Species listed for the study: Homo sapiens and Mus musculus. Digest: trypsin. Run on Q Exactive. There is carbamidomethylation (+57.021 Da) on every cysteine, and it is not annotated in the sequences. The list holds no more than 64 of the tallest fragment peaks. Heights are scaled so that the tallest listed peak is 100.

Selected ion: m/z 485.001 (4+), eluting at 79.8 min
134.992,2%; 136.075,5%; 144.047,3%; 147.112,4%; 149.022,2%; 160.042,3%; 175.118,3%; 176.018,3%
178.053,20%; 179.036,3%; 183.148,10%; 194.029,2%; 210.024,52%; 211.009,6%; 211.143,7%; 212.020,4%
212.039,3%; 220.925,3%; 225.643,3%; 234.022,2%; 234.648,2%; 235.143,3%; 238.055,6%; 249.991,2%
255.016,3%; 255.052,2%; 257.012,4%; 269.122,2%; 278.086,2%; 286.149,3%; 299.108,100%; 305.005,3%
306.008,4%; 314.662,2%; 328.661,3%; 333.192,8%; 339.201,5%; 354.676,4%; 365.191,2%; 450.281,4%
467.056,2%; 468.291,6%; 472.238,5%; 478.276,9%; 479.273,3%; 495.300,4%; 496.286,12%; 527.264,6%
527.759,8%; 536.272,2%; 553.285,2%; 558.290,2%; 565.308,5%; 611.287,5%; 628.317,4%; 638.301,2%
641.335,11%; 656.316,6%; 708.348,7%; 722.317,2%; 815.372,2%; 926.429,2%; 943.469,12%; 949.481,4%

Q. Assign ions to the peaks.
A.
943.469	y(7)
496.286	b(4)
641.335	y(10)++
478.276	b(4)-H2O
527.759	y(8)-NH3++
333.192	y(2)
527.264	y(8)-H2O++
656.316	b(5)
468.291	a(4)
339.201	PLQ internal
472.238	y(7)++
611.287	PQNRD internal
147.112	y(1)
628.317	a(5)
286.149	b(2)
328.661	b(5)++
269.122	b(2)-NH3
536.272	y(8)++
638.301	b(5)-H2O
365.191	b(3)-H2O

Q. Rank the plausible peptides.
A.
  ERPLCPLQPQNRDWK [confident]

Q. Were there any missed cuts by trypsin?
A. It contains 1, located after R12.

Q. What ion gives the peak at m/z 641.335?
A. The peak at m/z 641.335 comes from y(10)++, that is, the last 10 residues (PLQPQNRDWK), charge 2+.